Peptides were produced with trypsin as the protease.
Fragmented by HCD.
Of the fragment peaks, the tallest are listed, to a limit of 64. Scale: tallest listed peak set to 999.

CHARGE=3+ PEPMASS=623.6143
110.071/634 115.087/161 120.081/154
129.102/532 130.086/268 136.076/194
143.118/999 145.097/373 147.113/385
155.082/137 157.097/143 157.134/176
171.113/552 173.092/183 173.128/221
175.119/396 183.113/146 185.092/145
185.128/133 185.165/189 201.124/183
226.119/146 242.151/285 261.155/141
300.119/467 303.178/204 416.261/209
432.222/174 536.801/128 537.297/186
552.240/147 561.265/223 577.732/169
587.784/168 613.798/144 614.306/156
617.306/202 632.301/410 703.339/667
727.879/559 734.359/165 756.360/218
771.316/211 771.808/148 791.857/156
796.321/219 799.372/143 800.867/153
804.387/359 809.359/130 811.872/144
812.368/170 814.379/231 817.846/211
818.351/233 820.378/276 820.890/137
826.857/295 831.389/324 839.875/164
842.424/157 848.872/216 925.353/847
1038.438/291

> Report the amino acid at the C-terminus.
R, arginine.

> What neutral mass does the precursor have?
Neutral mass = 3 × (m/z − 1.00728) = 1867.821 Da.

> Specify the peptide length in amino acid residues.
16 amino acid residues.

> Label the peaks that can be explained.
{"925.35": "b(8)", "703.34": "y(6)", "110.07": "imm H", "632.30": "y(5)", "175.12": "y(1)", "831.39": "y(7)", "1038.44": "b(9)", "814.38": "y(7)-NH3", "561.27": "y(4)", "796.32": "b(7)", "303.18": "y(2)", "432.22": "y(3)", "552.24": "b(5)"}

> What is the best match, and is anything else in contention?
VDAHEEDELQAAEEQR
Probability: 99%

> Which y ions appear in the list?
y1, y2, y3, y4, y5, y6 and y7.